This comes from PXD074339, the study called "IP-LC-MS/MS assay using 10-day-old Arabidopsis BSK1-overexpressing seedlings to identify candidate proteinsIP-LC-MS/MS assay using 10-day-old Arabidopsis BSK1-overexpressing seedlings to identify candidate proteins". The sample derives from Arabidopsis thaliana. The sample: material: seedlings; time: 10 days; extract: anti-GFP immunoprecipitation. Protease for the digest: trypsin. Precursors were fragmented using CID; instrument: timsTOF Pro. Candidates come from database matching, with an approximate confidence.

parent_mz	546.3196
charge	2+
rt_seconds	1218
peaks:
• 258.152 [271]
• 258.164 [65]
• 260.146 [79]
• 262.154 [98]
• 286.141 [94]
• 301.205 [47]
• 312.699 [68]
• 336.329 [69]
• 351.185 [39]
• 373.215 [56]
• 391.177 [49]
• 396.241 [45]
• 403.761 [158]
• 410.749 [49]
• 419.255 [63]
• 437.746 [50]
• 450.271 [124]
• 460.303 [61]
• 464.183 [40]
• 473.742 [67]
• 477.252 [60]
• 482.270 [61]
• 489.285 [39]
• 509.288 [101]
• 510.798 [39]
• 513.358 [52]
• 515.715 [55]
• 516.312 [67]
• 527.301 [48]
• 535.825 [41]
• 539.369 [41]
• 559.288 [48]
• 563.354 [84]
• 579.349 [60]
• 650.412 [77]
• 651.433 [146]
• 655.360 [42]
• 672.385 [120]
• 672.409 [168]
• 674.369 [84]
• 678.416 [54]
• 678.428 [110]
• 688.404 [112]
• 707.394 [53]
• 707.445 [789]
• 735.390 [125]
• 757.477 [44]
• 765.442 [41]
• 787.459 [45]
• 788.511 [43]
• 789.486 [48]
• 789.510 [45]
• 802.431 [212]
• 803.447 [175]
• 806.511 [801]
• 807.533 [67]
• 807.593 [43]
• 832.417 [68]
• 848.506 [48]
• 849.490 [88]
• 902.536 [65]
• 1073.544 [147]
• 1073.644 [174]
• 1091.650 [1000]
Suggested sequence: (cam)-DIVGHRLPK, 50% or D(cam)IVGHRLPK, 40%
Annotation (top candidate):
258.152: a2+
286.141: b2+
403.761: y7++
460.303: y8++
513.358: y4+
650.412: y5+
707.445: y6+
735.390: b6+
789.486: y7-NH3+
806.511: y7+
1091.650: prec+